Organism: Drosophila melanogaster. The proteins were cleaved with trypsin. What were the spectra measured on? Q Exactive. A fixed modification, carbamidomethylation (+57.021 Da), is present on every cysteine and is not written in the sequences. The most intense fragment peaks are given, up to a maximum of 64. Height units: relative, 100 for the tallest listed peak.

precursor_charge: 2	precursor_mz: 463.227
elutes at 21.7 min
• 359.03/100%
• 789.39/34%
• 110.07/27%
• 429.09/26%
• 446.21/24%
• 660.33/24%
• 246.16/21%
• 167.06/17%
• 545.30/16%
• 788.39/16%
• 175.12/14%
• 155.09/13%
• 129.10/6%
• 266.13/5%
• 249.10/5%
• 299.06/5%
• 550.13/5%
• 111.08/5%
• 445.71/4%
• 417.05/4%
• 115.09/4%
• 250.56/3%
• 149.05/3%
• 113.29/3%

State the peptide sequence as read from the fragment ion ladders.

The precursor's neutral mass is 924.439 Da, given m/z 463.227 and charge 2+.

In the y series, reading runs from the C-terminus and begins at water plus a proton (19.018):
y1 175.12: +156.10 = R
y2 246.16: +71.04 = A
y 545.30: +299.14 = an unresolved gap
y 660.33: +115.03 = D
y 788.39: +128.06 = Q
Gap between the last y ion and the whole peptide (MH+): 137.06 = H

That gives HQD(299.14 Da)AR; these steps do not settle the rest.

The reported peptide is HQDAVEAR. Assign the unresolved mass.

299.14: AVE, 299.148 by calculation
The whole peptide comes to 924.441 Da, against 924.439 measured.

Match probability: 0.99
Fragment annotation: y1 at 175.12, y2 at 246.16, b2-NH3 at 249.10, b2 at 266.13, y5 at 545.30, y6 at 660.33, y7 at 788.39